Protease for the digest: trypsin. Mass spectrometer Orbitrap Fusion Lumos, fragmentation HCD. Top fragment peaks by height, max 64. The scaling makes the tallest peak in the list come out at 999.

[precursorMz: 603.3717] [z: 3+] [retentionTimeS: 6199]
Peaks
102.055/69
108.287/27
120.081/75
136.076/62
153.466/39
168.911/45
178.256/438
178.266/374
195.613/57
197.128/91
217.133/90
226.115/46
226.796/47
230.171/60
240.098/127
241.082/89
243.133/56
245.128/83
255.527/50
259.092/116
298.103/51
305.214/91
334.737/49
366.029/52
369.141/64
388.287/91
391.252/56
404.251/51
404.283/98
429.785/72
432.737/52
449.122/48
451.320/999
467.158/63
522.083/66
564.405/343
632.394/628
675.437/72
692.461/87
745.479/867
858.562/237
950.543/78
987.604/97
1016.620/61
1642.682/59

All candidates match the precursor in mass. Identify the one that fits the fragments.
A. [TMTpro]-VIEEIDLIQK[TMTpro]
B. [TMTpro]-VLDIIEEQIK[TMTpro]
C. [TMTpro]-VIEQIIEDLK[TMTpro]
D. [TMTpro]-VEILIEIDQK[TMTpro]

[TMTpro]-VLDIIEEQIK[TMTpro], choice B. Matched b and y ions: 3 for A, 9 for B, 3 for C and 3 for D.

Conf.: high
Assignments:
mz,ion
451.320,y1
745.479,b4
632.394,b3
564.405,y2
858.562,b5
259.092,int. EE
404.283,b1
987.604,b6
305.214,tag ion
241.082,int. EE-H2O
692.461,y3
950.543,y5
675.437,y3-NH3
102.055,imm E
243.133,int. IE